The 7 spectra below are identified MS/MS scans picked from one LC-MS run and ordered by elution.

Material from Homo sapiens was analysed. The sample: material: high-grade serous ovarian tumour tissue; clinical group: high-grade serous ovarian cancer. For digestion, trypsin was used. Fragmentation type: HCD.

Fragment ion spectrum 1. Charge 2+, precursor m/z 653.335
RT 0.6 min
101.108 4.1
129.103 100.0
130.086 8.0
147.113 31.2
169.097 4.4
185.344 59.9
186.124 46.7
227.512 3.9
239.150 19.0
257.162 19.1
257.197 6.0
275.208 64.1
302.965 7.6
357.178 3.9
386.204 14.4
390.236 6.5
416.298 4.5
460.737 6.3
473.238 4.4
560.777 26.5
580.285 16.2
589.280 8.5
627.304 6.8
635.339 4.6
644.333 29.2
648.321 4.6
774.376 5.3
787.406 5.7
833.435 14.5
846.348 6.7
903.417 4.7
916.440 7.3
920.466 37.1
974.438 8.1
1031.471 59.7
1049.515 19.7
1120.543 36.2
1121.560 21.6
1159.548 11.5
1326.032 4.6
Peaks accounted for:
147.113	y_1 +K
275.208	y_2 +K
390.236	y_3 +D
648.321	y_5 +EE
833.435	y_7 +GK
920.466	y_8 +S
460.737	y_8++
1049.515	y_9 +E
1120.543	y_10 +A
560.777	y_10++
186.124	b_2 +GK
257.162	b_3 +A
386.204	b_4 +E
473.238	b_5 +S
787.406	b_8 +GKE
916.440	b_9 +E
1031.471	b_10 +D
1159.548	b_11 +K
580.285	b_11++
129.103	y_1-H2O
130.086	y_1-NH3
257.197	y_2-H2O
169.097	b_2-NH3
239.150	b_3-H2O
644.333	parent-H2O++
101.108	K immonium
Best hit: GKAESGKEEDKK
ID confidence: 99%
Competing matches: n/a
Formula: C53H92N16O22; Species: Homo sapiens; Measured neutral mass: 1304.655 Da

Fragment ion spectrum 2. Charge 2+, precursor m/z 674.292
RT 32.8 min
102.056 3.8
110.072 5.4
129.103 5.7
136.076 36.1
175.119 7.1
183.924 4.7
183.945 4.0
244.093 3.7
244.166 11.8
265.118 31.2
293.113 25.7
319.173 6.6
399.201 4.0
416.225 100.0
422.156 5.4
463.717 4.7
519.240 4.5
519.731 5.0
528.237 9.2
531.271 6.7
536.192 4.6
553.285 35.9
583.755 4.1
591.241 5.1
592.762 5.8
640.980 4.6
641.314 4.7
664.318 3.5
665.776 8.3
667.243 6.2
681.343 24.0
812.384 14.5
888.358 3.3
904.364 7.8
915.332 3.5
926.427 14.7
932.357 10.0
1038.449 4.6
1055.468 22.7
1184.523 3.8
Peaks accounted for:
175.119	y_1 +R
319.173	y_3 +GS
416.225	y_4 +P
553.285	y_5 +H
681.343	y_6 +Q
812.384	y_7 +M
926.427	y_8 +N
463.717	y_8++
1055.468	y_9 +E
528.237	y_9++
1184.523	y_10 +E
592.762	y_10++
293.113	b_2 +YE
422.156	b_3 +E
667.243	b_5 +NM
932.357	b_7 +QH
399.201	y_4-NH3
664.318	y_6-NH3
1038.449	y_9-NH3
519.731	y_9-NH3++
583.755	y_10-H2O++
915.332	b_7-NH3
265.118	a_2
904.364	a_7
665.776	parent-NH3++
244.093	internal EN
102.056	E immonium
110.072	H immonium
136.076	Y immonium
Best hit: YEENMQHPGSR
ID confidence: 99%
Competing matches: n/a
Formula: C55H82N18O20S; Species: Homo sapiens; Measured neutral mass: 1346.569 Da

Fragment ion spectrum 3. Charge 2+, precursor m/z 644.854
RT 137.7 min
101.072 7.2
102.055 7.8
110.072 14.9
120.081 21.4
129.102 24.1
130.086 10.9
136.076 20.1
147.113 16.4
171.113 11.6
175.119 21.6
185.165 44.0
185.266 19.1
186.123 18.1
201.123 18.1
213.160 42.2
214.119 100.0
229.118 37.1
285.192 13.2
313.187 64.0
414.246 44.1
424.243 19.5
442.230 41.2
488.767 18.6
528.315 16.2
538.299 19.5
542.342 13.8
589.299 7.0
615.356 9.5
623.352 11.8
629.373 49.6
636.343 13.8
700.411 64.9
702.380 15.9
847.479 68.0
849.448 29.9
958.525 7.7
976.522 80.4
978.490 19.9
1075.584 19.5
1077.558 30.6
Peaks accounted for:
175.119	y_1 +R
414.246	y_4 +PAA
542.342	y_5 +K
629.373	y_6 +S
700.411	y_7 +A
847.479	y_8 +F
424.243	y_8++
976.522	y_9 +E
488.767	y_9++
1075.584	y_10 +V
538.299	y_10++
214.119	b_2 +[Carbamyl]-GI
313.187	b_3 +V
442.230	b_4 +E
589.299	b_5 +F
186.123	a_2
285.192	a_3
636.343	parent-NH3++
185.165	internal IV-CO
201.123	internal VE-CO
213.160	internal IV
229.118	internal VE
102.055	E immonium
120.081	F immonium
Best hit: [Carbamyl]-GIVEFASKPAAR
ID confidence: 99%
Competing matches: n/a
Formula: C57H93N17O17; Species: Homo sapiens; Measured neutral mass: 1287.693 Da

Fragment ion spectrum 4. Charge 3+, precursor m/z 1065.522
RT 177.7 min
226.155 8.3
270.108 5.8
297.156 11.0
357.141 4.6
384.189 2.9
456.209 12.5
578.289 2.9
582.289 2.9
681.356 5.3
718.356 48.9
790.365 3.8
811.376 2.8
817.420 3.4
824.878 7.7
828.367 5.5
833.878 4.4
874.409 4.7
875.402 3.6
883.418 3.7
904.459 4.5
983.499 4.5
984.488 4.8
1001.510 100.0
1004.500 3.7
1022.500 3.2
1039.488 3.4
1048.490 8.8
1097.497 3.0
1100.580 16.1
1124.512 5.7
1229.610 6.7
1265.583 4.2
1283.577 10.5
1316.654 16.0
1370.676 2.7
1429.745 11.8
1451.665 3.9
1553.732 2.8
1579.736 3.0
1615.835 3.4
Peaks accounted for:
718.356	y_7
817.420	y_8 +V
904.459	y_9 +S
1001.510	y_10 +P
1100.580	y_11 +V
1229.610	y_12 +E
1316.654	y_13 +S
1429.745	y_14 +L
1615.835	y_16 +SV
456.209	b_5
681.356	b_7 +PK
1283.577	b_13
1451.665	b_15 +PA
1579.736	b_16 +Q
790.365	b_16++
833.878	b_17++ +S
883.418	b_18++ +V
983.499	y_10-H2O
984.488	y_10-NH3
824.878	b_17-H2O++
874.409	b_18-H2O++
1039.488	b_21-NH3++
226.155	internal PK
270.108	internal GPD
297.156	internal PAQ
357.141	internal SGPD
384.189	internal SPAQ
Best hit: VSGPDPKPGSNC[Carbamidomethyl]SPAQSVLSEVPSVPTNGMAK
ID confidence: 90%
Competing matches: n/a
Formula: C134H220N38O48S2; Species: Homo sapiens; Measured neutral mass: 3193.544 Da

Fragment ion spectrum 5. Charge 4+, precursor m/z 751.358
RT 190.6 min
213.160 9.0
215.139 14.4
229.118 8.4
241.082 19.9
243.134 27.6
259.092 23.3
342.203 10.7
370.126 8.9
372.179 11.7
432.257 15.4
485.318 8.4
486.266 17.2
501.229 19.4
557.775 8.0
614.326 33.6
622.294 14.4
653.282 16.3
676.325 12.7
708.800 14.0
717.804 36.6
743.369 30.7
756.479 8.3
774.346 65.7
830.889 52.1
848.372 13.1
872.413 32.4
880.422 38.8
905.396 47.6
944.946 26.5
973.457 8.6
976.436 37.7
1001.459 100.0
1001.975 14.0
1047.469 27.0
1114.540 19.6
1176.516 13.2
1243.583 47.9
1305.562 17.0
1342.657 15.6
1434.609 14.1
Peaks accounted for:
432.257	y_3 +REK
676.325	y_5 +ED
848.372	y_7 +GD
905.396	y_8 +G
976.436	y_9 +A
1047.469	y_10 +A
1176.516	y_11 +E
1305.562	y_12 +E
653.282	y_12++
1434.609	y_13 +E
717.804	y_13++
774.346	y_14++ +L
830.889	y_15++ +L
880.422	y_16++ +V
944.946	y_17++ +E
486.266	b_4
614.326	b_5 +Q
743.369	b_6 +E
872.413	b_7 +E
1001.459	b_8 +E
501.229	b_8++
1114.540	b_9 +L
557.775	b_9++
1243.583	b_10 +E
622.294	b_10++
1342.657	b_11 +V
708.800	y_13-H2O++
973.457	a_8
213.160	internal VL
215.139	internal EL-CO
229.118	internal DI
241.082	internal EE-H2O
243.134	internal EL
259.092	internal EE
342.203	internal LEV
372.179	internal EEL
Best hit: TRDIQEEELEVLLEEEAAGGDEDREK
ID confidence: 99%
Competing matches: n/a
Formula: C123H200N34O53; Species: Homo sapiens; Measured neutral mass: 3001.403 Da

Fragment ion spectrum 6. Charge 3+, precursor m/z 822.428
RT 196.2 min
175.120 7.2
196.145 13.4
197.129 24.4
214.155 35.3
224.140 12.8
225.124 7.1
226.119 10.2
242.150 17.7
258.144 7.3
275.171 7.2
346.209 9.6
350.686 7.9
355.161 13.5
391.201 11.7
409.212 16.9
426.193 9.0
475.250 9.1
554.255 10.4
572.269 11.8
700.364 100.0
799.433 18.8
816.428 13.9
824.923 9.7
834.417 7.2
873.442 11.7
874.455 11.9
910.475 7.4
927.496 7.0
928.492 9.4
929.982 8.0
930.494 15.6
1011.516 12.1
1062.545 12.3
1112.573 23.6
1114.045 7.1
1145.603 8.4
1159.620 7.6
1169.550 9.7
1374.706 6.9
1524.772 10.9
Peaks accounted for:
275.171	y_2 +QK
346.209	y_3 +A
475.250	y_4 +E
700.364	y_6 +PQ
350.686	y_6++
799.433	y_7 +V
927.496	y_8 +Q
1145.603	y_10 +AF
873.442	y_15++
929.982	y_16++ +L
1011.516	y_17++ +Y
1112.573	y_19++ +TT
242.150	b_2 +QL
258.144	y_2-NH3
910.475	y_8-NH3
224.140	b_2-H2O
225.124	b_2-NH3
1374.706	b_12-NH3
824.923	b_14-H2O++
874.455	b_15-H2O++
214.155	a_2
816.428	parent-H2O+++
197.129	internal VP
226.119	internal PQ
355.161	internal PQE
554.255	internal PQEAQ
Best hit: QLTTYLTDRIDAFQVPQEAQK
ID confidence: 99%
Competing matches: n/a
Formula: C109H173N29O36; Species: Homo sapiens; Measured neutral mass: 2464.262 Da

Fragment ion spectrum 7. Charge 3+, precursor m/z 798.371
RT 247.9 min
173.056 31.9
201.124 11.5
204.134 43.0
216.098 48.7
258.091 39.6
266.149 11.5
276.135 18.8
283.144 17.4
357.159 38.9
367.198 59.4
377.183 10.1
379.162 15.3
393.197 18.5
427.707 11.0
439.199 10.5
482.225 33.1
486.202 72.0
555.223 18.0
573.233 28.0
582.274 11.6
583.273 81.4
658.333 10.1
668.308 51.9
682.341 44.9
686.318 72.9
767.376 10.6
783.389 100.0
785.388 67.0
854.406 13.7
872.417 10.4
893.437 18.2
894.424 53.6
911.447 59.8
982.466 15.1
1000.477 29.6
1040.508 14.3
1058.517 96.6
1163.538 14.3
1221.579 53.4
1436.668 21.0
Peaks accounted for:
204.134	y_2 +GK
367.198	y_3 +Y
482.225	y_4 +D
583.273	y_5 +T
682.341	y_6 +V
783.389	y_7 +T
911.447	y_8 +Q
1058.517	y_9 +F
1221.579	y_10 +Y
1436.668	y_12 +SQ
173.056	b_1 +[Carbamyl]-E
893.437	y_8-H2O
894.424	y_8-NH3
1040.508	y_9-H2O
201.124	internal SL
216.098	internal SQ
258.091	internal PC[Carbamidomethyl]
276.135	internal FQ
357.159	internal PC[Carbamidomethyl]V
377.183	internal FQT
379.162	internal SQY
439.199	internal QYF
486.202	internal PC[Carbamidomethyl]VE
573.233	internal PC[Carbamidomethyl]VES
686.318	internal PC[Carbamidomethyl]VESL
Best hit: [Carbamyl]-EPC[Carbamidomethyl]VESLVSQYFQTVTDYGK
ID confidence: 99%
Competing matches: n/a
Formula: C105H157N25O37S; Species: Homo sapiens; Measured neutral mass: 2392.091 Da